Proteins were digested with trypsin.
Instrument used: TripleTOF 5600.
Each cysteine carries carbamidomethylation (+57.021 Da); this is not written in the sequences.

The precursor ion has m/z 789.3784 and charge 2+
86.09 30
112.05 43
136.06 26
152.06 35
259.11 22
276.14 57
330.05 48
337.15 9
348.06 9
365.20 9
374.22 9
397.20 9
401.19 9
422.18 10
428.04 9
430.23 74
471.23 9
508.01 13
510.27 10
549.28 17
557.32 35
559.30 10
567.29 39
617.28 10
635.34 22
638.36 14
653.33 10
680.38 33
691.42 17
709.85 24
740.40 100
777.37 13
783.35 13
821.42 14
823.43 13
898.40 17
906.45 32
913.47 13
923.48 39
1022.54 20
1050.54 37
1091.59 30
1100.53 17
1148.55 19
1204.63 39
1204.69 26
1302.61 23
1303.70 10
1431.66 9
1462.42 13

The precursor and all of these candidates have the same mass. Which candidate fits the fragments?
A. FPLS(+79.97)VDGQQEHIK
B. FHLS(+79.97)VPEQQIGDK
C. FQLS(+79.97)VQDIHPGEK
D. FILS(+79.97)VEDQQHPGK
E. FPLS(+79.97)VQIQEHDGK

Answer: C (FQLS(+79.97)VQDIHPGEK). The counts of b and y ions that match are 0 for A, 0 for B, 8 for C, 0 for D and 0 for E.

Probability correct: 99%
Identified fragments:
b2-NH3	259.11
b2	276.14
y4	430.23
y5-H2O	549.28
b5-H3PO4	557.32
y5	567.29
y6	680.38
parent-H3PO4 2+	740.40
y7-H2O	777.37
b6	783.35
y8-NH3	906.45
b8-H3PO4	913.47
y8	923.48
y9	1022.54
b9-H3PO4	1050.54
b11-H3PO4	1204.63
y11	1302.61
b12	1431.66